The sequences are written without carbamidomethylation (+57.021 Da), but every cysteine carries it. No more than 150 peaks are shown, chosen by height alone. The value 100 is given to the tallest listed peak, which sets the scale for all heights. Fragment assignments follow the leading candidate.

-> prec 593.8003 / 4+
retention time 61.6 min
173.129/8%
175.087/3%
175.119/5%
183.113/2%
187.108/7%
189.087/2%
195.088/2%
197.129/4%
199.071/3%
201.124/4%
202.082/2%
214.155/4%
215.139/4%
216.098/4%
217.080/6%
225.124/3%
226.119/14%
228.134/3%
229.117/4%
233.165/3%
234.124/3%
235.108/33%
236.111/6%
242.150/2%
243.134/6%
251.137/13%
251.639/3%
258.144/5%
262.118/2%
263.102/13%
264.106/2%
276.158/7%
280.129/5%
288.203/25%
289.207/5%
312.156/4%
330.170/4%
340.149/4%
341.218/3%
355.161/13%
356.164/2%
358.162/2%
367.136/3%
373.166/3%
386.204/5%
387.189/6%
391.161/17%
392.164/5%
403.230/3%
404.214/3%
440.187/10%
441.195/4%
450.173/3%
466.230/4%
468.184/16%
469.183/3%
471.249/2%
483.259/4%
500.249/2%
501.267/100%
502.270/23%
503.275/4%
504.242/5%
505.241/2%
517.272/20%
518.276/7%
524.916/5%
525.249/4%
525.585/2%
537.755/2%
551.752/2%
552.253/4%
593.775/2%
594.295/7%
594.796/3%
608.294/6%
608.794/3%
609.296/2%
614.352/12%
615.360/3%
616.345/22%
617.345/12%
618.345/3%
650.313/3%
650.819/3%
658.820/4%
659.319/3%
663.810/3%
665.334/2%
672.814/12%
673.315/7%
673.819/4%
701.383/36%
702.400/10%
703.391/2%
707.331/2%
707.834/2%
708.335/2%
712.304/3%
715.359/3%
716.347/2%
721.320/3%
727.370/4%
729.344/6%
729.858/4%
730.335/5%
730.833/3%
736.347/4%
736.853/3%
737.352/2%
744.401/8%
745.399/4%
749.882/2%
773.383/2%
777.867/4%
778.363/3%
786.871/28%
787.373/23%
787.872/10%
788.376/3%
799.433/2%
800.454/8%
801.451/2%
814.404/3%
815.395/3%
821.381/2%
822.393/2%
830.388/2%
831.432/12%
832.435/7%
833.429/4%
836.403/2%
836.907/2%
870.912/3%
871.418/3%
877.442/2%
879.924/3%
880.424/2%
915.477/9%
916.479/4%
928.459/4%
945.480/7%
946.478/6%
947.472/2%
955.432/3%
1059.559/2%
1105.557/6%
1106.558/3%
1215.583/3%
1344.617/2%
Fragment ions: internal-SL-CO (173.129) | internal-SL-H2O (183.113) | internal-VS (187.108) | internal-GH (195.088) | internal-SL (201.124) | internal-LE-CO (215.139) | internal-LE-H2O (225.124) | internal-PQ (226.119) | internal-LD (229.117) | internal-DF-CO (235.108) | internal-DF-CO iso1 (236.111) | internal-LE (243.134) | y4^2 (251.137) | y4^2 iso1 (251.639) | y2-H2O (258.144) | internal-DF (263.102) | internal-DF iso1 (264.106) | y2 (276.158) | internal-ELD-H2O (340.149) | internal-PQE (355.161) | internal-PQE iso1 (356.164) | internal-ELD (358.162) | internal-GDGH (367.136) | y3-H2O (386.204) | y3-NH3 (387.189) | y3 (404.214) | a5 (440.187) | b5-H2O (450.173) | b5 (468.184) | b5 iso1 (469.183) | internal-LELD (471.249) | y4-H2O (483.259) | y4 (501.267) | y4 iso1 (502.270) | y4 iso2 (503.275) | b14^3 (524.916) | b14^3 iso1 (525.249) | b14^3 iso2 (525.585) | b10^2 (551.752) | b11^2 (608.294) | b11^2 iso1 (608.794) | b11^2 iso2 (609.296) | y5 (614.352) | y5 iso1 (615.360) | b12-H2O^2 (663.810) | b12^2 (672.814) | b12^2 iso1 (673.315) | b12^2 iso2 (673.819) | y6 (701.383) | b7 (712.304) | b14-H2O^2 (777.867) | b14-H2O^2 iso1 (778.363) | b14^2 (786.871) | b14^2 iso1 (787.373) | b14^2 iso2 (787.872) | b14^2 iso3 (788.376) | y7 (800.454) | y7 iso1 (801.451) | b15^2 (836.403) | b15^2 iso1 (836.907) | b16-H2O^2 (870.912) | b16-H2O^2 iso1 (871.418) | b16^2 (879.924) | b16^2 iso1 (880.424) | y8 (915.477) | y8 iso1 (916.479) | b9 (955.432) | b11 (1215.583) | b12 (1344.617)
Likeliest peptide: TGDGHPFKDFLELDVSLPQEK, high
Monoisotopic mass: 2371.1696 Da
Precursor mass error: +1.1 ppm
Matched intensity: 60%
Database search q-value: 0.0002
From protein: Reticulon-like protein (PSYICH_LOCUS14001, A0A9P0GMG5)
Taxon: Psylliodes chrysocephalus
Measured neutral mass: 2371.172 Da
Residues the ladder does not order: T1-H5, P6-F7, K8-D9, E20-K21

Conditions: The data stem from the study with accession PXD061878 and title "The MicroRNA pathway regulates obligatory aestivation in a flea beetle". Biological source: Psylliodes chrysocephalus. Conditions of this sample: material: whole body, adult females (pool of 4). The digest was prepared with trypsin. Instrument used: Q Exactive. Fragmentation used: HCD.